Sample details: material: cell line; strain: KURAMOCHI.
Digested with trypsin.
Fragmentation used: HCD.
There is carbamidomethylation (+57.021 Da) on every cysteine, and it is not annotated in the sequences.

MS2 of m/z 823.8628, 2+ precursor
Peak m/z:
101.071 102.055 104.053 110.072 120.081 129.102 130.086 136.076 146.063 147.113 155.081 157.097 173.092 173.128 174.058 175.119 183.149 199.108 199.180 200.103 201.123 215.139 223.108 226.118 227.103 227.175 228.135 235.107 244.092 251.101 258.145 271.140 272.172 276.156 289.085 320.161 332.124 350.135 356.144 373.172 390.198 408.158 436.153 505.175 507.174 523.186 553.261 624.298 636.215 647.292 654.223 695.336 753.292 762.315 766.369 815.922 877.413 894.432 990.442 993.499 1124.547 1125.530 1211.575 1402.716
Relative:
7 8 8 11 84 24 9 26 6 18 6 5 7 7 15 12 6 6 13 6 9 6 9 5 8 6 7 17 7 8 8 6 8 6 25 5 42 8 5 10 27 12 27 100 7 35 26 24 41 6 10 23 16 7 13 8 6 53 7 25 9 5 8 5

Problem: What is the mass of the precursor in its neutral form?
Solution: 1645.711 Da, obtained as 2 × (m/z − 1.00728).

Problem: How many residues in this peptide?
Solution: A total of 15 residues.

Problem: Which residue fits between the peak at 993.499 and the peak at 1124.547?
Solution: The residue mass of methionine (M) is 131.040, which matches the gap of 131.048.

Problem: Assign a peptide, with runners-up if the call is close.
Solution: [+42.0106]-MDFSMVAGAAAYNEK, 99%

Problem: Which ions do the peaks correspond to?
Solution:
m/z 505.175: b4-H2O
m/z 120.081: Imm-F
m/z 894.432: y9
m/z 332.124: int DFS-H2O
m/z 636.215: b5-H2O
m/z 523.186: b4
m/z 390.198: y3
m/z 436.153: b3
m/z 136.076: Imm-Y
m/z 553.261: y4
m/z 993.499: y10
m/z 289.085: b2
m/z 624.298: y5
m/z 129.102: y1-H2O
m/z 695.336: y6
m/z 147.113: y1
m/z 235.107: int FS
m/z 753.292: b6
m/z 174.058: b1
m/z 766.369: y7
m/z 408.158: a3
m/z 654.223: b5
m/z 373.172: y3-NH3
m/z 1124.547: y11
m/z 130.086: y1-NH3
m/z 258.145: y2-H2O
m/z 104.053: Imm-M
m/z 102.055: Imm-E
m/z 1211.575: y12
m/z 350.135: int DFS
m/z 228.135: int VAG
m/z 244.092: int NE
m/z 271.140: int AGAA
m/z 200.103: int AGA
m/z 877.413: y9-NH3
m/z 146.063: a1
m/z 276.156: y2

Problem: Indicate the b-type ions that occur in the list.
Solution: b1, b2, b3, b4, b5 and b6.

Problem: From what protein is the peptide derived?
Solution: Protein mono-ADP-ribosyltransferase PARP9 (PARP9, Q8IXQ6), residues 1 to 15.